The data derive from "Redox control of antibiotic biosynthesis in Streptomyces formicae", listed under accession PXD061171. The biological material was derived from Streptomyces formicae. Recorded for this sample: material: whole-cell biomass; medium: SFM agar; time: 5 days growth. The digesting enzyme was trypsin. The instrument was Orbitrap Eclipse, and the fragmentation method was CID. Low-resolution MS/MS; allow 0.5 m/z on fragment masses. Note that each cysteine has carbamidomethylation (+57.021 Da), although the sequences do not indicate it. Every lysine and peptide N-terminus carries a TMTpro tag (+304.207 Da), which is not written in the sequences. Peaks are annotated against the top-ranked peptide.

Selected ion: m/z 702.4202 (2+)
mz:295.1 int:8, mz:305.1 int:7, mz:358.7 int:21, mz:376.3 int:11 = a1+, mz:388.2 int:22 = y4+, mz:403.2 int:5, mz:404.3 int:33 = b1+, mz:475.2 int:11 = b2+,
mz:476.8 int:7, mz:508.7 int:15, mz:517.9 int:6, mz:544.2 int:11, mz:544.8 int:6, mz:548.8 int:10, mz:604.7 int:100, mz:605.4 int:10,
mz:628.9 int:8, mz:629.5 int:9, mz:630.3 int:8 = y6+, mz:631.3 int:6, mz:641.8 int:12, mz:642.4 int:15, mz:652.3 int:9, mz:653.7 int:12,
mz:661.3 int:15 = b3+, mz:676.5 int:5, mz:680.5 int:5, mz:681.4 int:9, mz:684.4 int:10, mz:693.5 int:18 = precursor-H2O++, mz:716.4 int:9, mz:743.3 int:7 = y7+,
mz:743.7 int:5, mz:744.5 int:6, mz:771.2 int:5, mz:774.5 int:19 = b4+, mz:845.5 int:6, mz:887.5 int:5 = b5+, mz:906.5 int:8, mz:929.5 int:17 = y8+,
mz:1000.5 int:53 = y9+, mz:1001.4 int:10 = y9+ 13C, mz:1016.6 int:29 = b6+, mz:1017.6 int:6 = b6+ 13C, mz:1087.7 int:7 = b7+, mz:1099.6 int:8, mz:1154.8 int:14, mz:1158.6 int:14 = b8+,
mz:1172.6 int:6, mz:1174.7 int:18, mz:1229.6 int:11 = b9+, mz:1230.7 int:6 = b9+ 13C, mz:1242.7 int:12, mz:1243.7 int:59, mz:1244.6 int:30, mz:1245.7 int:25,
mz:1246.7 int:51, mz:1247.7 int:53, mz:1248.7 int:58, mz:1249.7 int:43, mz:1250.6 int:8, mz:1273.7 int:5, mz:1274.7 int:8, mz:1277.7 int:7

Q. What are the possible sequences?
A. VAWILEAAAR
Assignment confidence: confident, 99%
Runners-up: none in contention

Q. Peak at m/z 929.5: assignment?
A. The m/z 929.5 peak is y8+, meaning the last 8 residues (WILEAAAR), charge 1+.